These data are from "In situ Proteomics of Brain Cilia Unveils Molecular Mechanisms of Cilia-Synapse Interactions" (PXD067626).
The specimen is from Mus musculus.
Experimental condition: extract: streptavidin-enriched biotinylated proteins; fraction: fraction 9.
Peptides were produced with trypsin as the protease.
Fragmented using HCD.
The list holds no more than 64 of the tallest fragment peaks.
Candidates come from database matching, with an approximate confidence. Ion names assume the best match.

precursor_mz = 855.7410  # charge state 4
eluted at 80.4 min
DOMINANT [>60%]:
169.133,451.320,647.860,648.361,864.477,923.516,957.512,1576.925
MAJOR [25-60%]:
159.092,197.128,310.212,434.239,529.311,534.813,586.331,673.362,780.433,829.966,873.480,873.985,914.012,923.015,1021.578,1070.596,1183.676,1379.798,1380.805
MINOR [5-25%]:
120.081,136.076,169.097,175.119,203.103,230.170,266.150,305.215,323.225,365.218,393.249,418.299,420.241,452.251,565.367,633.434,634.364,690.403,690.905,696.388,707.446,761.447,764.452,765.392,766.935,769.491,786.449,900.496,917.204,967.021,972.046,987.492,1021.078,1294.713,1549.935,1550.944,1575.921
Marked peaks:
y1+ +R: 175.119
y5+: 529.311
y6+ +G: 586.331
y7+ +S: 673.362
y8+ +L: 786.449
y9+ +N: 900.496
y10+ +G: 957.512
y11+ +L: 1070.596
y12+ +L: 1183.676
y14+ +PV: 1379.798
y14++: 690.403
y16+ +PV: 1575.921
b1+ +(tmtpro)-D: 420.241
b4++ +SEK(tmtpro): 534.813
b6+ +PE: 1294.713
b6++: 647.860
b7++ +P: 696.388
b9++ +PA: 780.433
b10++ +V: 829.966
b11++ +S: 873.480
b12++ +V: 923.015
b14++ +PV: 1021.078
b11-H2O++: 864.477
b12-H2O++: 914.012
internal PA: 169.097
internal VP-CO: 169.133
internal VP: 197.128
internal PPA: 266.150
internal PVL: 310.212
internal PPAV: 365.218
internal VPVP: 393.249
internal PPAVS: 452.251
cleaved tag: 305.215
b6++ isotope: 648.361
y14++ isotope: 690.905
b11++ isotope: 873.985
b12++ isotope: 923.516
y14+ isotope: 1380.805
What it could be:
1. (tmtpro)-DSEK(tmtpro)PEPPAVSVPVPVLLGNLSGPGLSR (secure, 99%)
Chemical formula: C141[13C]14H257N35[15N]4O46
Calculated monoisotopic mass: 3418.9321 Da
Mass error: +0.8 ppm
Intensity explained: 73%
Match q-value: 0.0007
Precursor neutral mass: 3418.935 Da